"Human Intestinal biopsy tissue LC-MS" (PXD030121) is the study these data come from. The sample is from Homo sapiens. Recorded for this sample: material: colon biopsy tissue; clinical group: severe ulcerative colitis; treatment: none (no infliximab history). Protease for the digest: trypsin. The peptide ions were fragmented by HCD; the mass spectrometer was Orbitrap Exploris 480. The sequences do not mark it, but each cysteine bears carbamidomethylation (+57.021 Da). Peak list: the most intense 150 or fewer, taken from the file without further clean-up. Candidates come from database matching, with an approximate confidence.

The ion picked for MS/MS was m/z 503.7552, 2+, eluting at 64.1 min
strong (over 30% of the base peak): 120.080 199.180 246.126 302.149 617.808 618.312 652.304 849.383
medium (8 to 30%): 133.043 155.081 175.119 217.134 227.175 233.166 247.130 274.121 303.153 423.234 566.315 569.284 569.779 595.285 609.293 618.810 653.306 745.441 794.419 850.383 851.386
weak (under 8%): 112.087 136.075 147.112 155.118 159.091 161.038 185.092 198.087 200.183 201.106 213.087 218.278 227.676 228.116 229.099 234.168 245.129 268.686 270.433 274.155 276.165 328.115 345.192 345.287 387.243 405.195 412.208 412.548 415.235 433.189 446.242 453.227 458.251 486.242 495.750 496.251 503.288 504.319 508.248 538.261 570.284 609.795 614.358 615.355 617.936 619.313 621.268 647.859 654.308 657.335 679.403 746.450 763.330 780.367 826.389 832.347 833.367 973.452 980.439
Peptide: DPDILFMR (strong, 90%)
Modified residues: none
Calculated monoisotopic mass: 1005.4954 Da
Mass error: +0.5 ppm
Share of listed intensity explained: 10%
Cleavages seen: 6 of 7
From protein: Ras GTPase-activating protein 1 (RASA1, P20936)
Protein's organism: Homo sapiens
Order not shown by the fragments: F6-M7
Peaks accounted for: 120.080 (imm F) | 175.119 (y1) | 566.315 (y4) | 794.419 (y6) | 679.403 (y5) | 328.115 (b3) | 453.227 (y3) | 213.087 (b2) | 185.092 (a2) | 446.242 (y7^2+) | 112.087 (imm R-NH3)